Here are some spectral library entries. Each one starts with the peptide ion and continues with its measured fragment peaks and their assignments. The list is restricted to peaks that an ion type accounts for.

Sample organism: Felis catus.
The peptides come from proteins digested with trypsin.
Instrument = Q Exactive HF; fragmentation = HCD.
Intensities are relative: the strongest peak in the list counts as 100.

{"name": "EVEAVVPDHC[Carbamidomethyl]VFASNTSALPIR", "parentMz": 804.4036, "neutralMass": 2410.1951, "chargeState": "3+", "mz_values": [120.0810, 159.0763, 171.1129, 173.0929, 175.1191, 183.1493, 201.0880, 201.1232, 211.1078, 211.1434, 229.1181, 253.0933, 298.0975, 300.1556, 340.1506, 350.1455, 358.1600, 368.2308, 385.2566, 411.1871, 429.1980, 498.3431, 510.1754, 510.2553, 528.2663, 569.3785, 609.2418, 656.4108, 757.4544, 871.5020, 892.9476, 958.5334, 1029.5752, 1176.6355, 1275.7083, 1435.7329], "intensity_values": [37, 7, 12, 10, 39, 24, 48, 100, 38, 13, 36, 8, 11, 25, 46, 20, 16, 22, 37, 40, 18, 11, 18, 8, 7, 12, 17, 22, 16, 14, 12, 30, 23, 35, 19, 19], "ion": ["Imm-F", "internal AS", "internal AV", "internal EA-CO", "y1", "internal LP-CO", "internal EA", "a2", "b2-H2O", "internal LP", "b2", "internal DH", "internal HC[Carbamidomethyl]", "internal VEA", "b3-H2O", "internal PDH", "b3", "y3-NH3", "y3", "b4-H2O", "b4", "y4", "internal PDHC[Carbamidomethyl]", "b5-H2O", "b5", "y5", "internal PDHC[Carbamidomethyl]V", "y6", "y7", "y8", "y16++", "y9", "y10", "y11", "y12", "y13"]}
Confidence: very strong